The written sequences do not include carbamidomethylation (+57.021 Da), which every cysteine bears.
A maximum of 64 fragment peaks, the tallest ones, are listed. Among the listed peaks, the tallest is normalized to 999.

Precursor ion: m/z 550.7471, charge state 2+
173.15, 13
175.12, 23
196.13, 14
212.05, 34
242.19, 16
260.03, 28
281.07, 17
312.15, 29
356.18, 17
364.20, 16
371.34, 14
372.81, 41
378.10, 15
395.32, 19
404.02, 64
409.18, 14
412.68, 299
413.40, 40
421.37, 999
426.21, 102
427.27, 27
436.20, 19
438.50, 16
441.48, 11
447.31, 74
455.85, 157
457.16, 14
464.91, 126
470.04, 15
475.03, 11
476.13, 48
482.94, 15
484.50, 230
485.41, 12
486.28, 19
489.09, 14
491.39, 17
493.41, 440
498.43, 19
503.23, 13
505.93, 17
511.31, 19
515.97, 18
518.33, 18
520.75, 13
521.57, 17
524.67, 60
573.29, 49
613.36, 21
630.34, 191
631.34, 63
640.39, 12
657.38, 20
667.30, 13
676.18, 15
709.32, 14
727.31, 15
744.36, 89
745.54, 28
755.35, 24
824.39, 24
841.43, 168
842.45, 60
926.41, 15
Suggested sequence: DGSPNGFNHR
Certainty: 99%
Other contenders: none found
Mods: none
Monoisotopic mass: 1099.4795 Da
Precursor error: +0.1 ppm
Intensity explained: 71%
Organism: Schizosaccharomyces pombe
Marked peaks: y7++ at 421.37 | y9++ at 493.41 | y9-H2O++ at 484.50 | y5 at 630.34 | y7 at 841.43 | y8-H2O++ at 455.85 | y8++ at 464.91 | y3 at 426.21 | y6 at 744.36 | y5 M+1 at 631.34 | y7 M+1 at 842.45 | y4 at 573.29 | y6++ at 372.81 | y2 at 312.15 | b3 at 260.03 | y6 M+1 at 745.54 | y3 M+1 at 427.27 | y7-NH3 at 824.39 | y1 at 175.12 | y5-NH3 at 613.36 | b7-H2O at 657.38

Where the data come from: Sample species: Schizosaccharomyces pombe OY26. Sample details: strain: oy26; material: whole cell lysate; extract: in-gel digest with AspN. Digestion: Asp-N. These are CID spectra acquired on LTQ Orbitrap Elite. Low-resolution MS/MS; allow 0.5 m/z on fragment masses.